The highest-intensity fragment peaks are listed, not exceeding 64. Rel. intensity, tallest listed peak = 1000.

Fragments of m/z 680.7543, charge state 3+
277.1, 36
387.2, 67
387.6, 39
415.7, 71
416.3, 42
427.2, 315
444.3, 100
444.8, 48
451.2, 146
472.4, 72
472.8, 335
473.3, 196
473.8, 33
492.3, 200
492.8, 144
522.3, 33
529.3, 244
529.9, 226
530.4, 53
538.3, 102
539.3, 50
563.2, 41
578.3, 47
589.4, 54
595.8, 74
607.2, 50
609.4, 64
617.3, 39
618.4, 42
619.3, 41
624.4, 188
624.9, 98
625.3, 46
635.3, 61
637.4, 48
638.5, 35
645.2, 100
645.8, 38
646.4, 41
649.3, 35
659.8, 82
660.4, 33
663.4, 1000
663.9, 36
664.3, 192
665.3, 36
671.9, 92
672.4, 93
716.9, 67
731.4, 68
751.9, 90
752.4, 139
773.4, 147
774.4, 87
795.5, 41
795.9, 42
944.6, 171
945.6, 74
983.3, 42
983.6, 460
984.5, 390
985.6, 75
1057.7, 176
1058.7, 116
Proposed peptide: [+304.2071]-TVLLVGGLPLPPQLYR 90%
Mods: a TMTpro tag on the N-terminus | Calculated mass: 2039.2468 Da | Backbone bonds with an ion: 5 of 15 | Source protein: Probable ATP-dependent RNA helicase DDX59 (DDX59, Q5T1V6) | Location: 303-318 | Species: Homo sapiens | Stretches of unproven order: T1-L3, L4-G7, P9-L10, P11-Q13, L14-R16
Labelled peaks: 983.6 = y8 | 472.8 = b7++ | 529.3 = b8++ | 492.3 = y8++ | 1057.7 = b8 | 944.6 = b7 | 773.4 = y6 | 451.2 = y3 | 1058.7 = b8 M+1 | 774.4 = y6 M+1 | 945.6 = b7 M+1 | 618.4 = b3 | 795.5 = b13++

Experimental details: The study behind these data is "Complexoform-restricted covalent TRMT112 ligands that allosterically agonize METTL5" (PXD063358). The sample under study is from Homo sapiens. Ramos cells treated with competitors (50 µM, 3 h) then alkyne probes (10 µM, 1 h); lysate click-conjugated to biotin-azide, streptavidin-enriched, on-bead trypsin digest, TMT labelled, fractionated; C18 nanoLC, Orbitrap MS3-based TMT quantification. Experimental condition: strain: Ramos; material: cells; extract: streptavidin enrichment of probe-labelled proteins (protein-directed ABPP); method: TMT multiplex, MS3, Orbitrap; multiplexed conditions: DMSO or competitors FWG-1A, FWG-1B, FWG-2A, FWG-2B (50 µM, 3 h) followed by alkyne probes FWG-3A, FWG-3B, FWG-4A, FWG-4B (10 µM, 1 h); fraction: 03. Enzyme used for proteolysis: trypsin. Precursor fragmentation: CID. MS2 resolution: low (0.5 m/z tolerance).